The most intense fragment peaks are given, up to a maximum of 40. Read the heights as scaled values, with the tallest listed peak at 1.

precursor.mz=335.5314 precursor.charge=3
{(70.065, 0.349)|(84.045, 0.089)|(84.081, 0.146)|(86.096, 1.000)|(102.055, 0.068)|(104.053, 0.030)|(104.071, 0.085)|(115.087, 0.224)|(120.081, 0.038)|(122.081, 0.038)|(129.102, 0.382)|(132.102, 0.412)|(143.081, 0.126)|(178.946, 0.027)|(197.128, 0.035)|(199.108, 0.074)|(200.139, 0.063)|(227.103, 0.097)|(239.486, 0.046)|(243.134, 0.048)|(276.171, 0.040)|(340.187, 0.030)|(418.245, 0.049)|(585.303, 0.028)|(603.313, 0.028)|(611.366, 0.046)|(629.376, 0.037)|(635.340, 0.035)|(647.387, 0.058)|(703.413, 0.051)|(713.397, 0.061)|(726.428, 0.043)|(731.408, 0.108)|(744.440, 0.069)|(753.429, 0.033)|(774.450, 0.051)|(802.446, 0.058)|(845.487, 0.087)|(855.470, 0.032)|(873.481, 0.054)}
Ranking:
  AAKFKTPEL [0.99]
Mods: none
Elemental formula: C47H77N11O13
Calculated mass: 1003.5702 Da
Bond coverage: 5 of 8
Fragment matches:
imm. P: 70.065
imm. E-H2O: 84.045
imm. K-NH3: 84.081
imm. L/I: 86.096
imm. E: 102.055
a2: 115.087
imm. F: 120.081
y1: 132.102
b2: 143.081
int. TP: 199.108
int. AK: 200.139
int. PE: 227.103
y2-H2O: 243.134
int. KF: 276.171
y3-H2O: 340.187
b4: 418.245
b6-H2O: 629.376
b6: 647.387
b7-H2O: 726.428
b7: 744.440
a8: 845.487
b8-H2O: 855.470
b8: 873.481

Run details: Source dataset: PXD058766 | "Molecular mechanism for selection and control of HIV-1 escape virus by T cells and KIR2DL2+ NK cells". Species listed for the study: Homo sapiens and Human immunodeficiency virus 1. Sample details: strain: CD4.221-C*12:02; material: B lymphoblastoid cells; treatment: HIV-1 NL4-3 PolV472A infection; genotype: virus Pol V472A mutant; time: 3 days post infection; extract: HLA class I peptides (W6/32 immunoprecipitation); fraction: even fraction pool. No digest: the peptides were measured without adding a protease. Tandem mass spectra were obtained on Q Exactive HF.